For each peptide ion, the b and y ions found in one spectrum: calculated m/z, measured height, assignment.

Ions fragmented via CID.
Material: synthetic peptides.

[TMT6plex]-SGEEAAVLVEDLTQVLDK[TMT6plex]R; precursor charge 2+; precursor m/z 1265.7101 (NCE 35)
374.224	2	b2
503.266	10	b3
532.377	100	y2
632.309	25	b4
647.404	6	y3
658.890	1	y9 2+
703.346	21	b5
723.412	2	y10 2+
760.488	7	y4
774.383	48	b6
859.556	8	y5
873.452	57	b7
879.022	4	y13 2+
914.541	4	y14 2+
950.059	7	y15 2+
986.536	46	b8
987.615	3	y6
1014.581	5	y16 2+
1079.102	4	y17 2+
1085.604	39	b9
1088.662	14	y7
1107.613	7	y18 2+
1178.654	24	b18 2+
1201.747	98	y8
1214.647	27	b10
1316.774	23	y9
1329.674	58	b11
1442.758	9	b12
1445.816	31	y10
1543.805	8	b13
1544.885	33	y11
1657.969	43	y12
1671.864	3	b14
1757.037	10	y13
1770.932	10	b15
1828.074	4	y14
1884.016	6	b16
1899.111	5	y15

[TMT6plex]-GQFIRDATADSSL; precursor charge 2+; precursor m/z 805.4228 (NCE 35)
415.250	2	b2
473.769	15	b6 2+
509.288	1	b7 2+
559.811	4	b8 2+
562.319	3	b3
595.330	4	b9 2+
652.843	100	b10 2+
675.403	5	b4
696.359	17	b11 2+
739.875	13	b12 2+
779.342	1	y8
831.504	1	b5
935.443	2	y9
946.531	7	b6
1017.568	1	b7
1189.653	1	b9
1195.595	2	y11
1304.680	1	b10

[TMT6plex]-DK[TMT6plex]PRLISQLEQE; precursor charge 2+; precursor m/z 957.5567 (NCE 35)
345.197	11	b1
591.392	3	b6 2+
634.908	6	b7 2+
698.937	10	b8 2+
702.455	10	b2
733.336	3	y6
755.479	13	b9 2+
785.462	100	y11 2+
799.508	2	b3
820.001	58	b10 2+
884.030	44	b11 2+
1068.693	1	b5
1115.605	3	y9
1181.777	3	b6
1212.658	12	y10
1268.809	1	b7
1396.868	2	b8
1509.952	2	b9
1569.916	9	y11
1638.994	2	b10

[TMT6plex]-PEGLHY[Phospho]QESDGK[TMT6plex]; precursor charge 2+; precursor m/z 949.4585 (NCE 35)
327.223	1	b1
376.276	9	y1
433.297	100	y2
456.266	29	b2
503.733	1	b6 2+
513.287	17	b3
548.324	5	y3
568.247	1	y7 2+
626.371	21	b4
632.284	2	b8 2+
635.356	15	y4
636.777	4	y8 2+
675.800	2	b9 2+
721.829	2	y10 2+
733.314	2	b10 2+
763.430	21	b5
764.399	10	y5
786.351	3	y11 2+
892.457	19	y6
1006.460	8	b6
1134.518	4	b7
1135.487	20	y7
1263.561	12	b8
1272.546	17	y8
1350.593	4	b9
1385.630	14	y9
1442.651	25	y10
1465.620	96	b10
1522.641	3	b11
1571.694	3	y11

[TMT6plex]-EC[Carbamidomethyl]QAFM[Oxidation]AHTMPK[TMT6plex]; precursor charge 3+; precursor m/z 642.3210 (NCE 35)
359.213	7	b1
376.276	14	y1
421.741	11	y5 2+
473.328	100	y2
530.778	4	y7 2+
604.369	36	y3
610.773	36	b8 2+
647.302	7	b3
661.297	39	b9 2+
703.860	7	y10 2+
705.417	50	y4
718.339	46	b4
726.817	21	b10 2+
775.344	4	b11 2+
842.476	7	y5
865.408	11	b5
913.513	4	y6
1012.443	7	b6
1083.480	18	b7

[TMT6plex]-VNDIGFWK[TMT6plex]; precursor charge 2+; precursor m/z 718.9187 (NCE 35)
329.239	10	b1
376.276	14	y1
443.282	6	b2
558.308	100	b3
562.355	16	y2
671.393	17	b4
709.423	14	y3
728.414	6	b5
766.445	27	y4
875.482	12	b6
879.529	81	y5
994.556	6	y6
1061.562	8	b7
1108.599	20	y7

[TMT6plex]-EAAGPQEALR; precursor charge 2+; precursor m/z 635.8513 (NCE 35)
288.203	3	y2
359.240	66	y3
385.711	1	y7 2+
430.250	33	b2
488.283	4	y4
501.287	44	b3
558.308	46	b4
616.341	2	y5
655.361	4	b5
713.394	16	y6
770.416	45	y7
783.420	17	b6
841.453	36	y8
912.490	100	y9
983.500	31	b8
1096.584	36	b9

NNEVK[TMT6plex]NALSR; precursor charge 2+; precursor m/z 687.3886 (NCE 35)
229.093	6	b2
262.151	3	y2
280.661	2	y5 2+
358.136	17	b3
375.235	7	y3
446.272	11	y4
457.204	11	b4
459.290	15	y6 2+
464.756	2	b6 2+
500.275	11	b7 2+
508.824	100	y7 2+
556.817	1	b8 2+
560.315	24	y5
573.346	39	y8 2+
600.333	9	b9 2+
630.367	41	y9 2+
814.462	19	b5
917.573	22	y6
928.505	12	b6
999.542	27	b7
1016.641	13	y7
1112.626	22	b8
1145.684	16	y8
1199.658	34	b9

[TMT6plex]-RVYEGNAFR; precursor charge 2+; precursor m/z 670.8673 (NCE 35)
254.137	2	y4 2+
282.648	2	y5 2+
322.187	3	y2
386.271	22	b1
389.226	4	b4 2+
393.224	7	y3
417.737	1	b5 2+
428.701	2	y7 2+
474.759	17	b6 2+
478.235	2	y8 2+
485.340	5	b2
507.267	4	y4
510.277	26	b7 2+
564.289	100	y5
583.811	51	b8 2+
648.403	54	b3
693.331	5	y6
777.446	74	b4
834.467	4	b5
856.395	17	y7
948.510	10	b6
955.463	61	y8
1019.547	17	b7
1166.616	51	b8

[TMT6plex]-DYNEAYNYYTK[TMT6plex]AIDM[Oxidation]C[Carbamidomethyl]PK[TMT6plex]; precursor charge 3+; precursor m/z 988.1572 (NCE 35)
345.197	4	b1
473.328	16	y2
622.303	4	b3
751.346	8	b4
780.395	20	y4
822.383	8	b5
895.422	4	y5
932.491	8	y11 2+
942.464	12	b11 2+
977.983	8	b12 2+
1034.525	20	b13 2+
1092.038	100	b14 2+
1099.489	4	b7
1106.563	4	y14 2+
1171.084	4	y15 2+
1245.572	4	b16 2+
1262.553	4	b8
1309.637	4	y17 2+

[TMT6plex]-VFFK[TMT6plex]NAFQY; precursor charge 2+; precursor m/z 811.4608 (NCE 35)
329.239	11	b1
476.307	8	b2
490.820	9	b4 2+
500.277	2	y6 2+
547.842	72	b5 2+
583.360	14	b6 2+
623.375	4	b3
647.345	10	y8 2+
656.895	23	b7 2+
720.924	100	b8 2+
980.633	5	b4
999.546	5	y6
1094.676	2	b5
1146.615	6	y7
1165.713	4	b6
1293.683	12	y8
1312.782	4	b7

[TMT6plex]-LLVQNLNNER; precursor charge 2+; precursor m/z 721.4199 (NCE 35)
304.162	3	y2
323.169	2	y5 2+
343.254	73	b1
418.204	6	y3
456.338	92	b2
532.247	14	y4
550.296	2	y9 2+
555.407	69	b3
645.331	16	y5
683.465	45	b4
759.374	31	y6
797.508	43	b5
887.433	69	y7
910.592	34	b6
986.501	82	y8
1024.635	20	b7
1099.585	100	y9
1138.678	10	b8
1267.721	35	b9

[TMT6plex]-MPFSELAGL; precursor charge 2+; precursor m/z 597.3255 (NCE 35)
189.123	20	y2
260.160	50	y3
361.211	40	b1
373.245	20	y4
502.287	30	y5
605.332	20	b3
692.364	10	b4
821.406	60	b5
833.440	30	y8
934.491	100	b6
1005.528	60	b7
1062.549	40	b8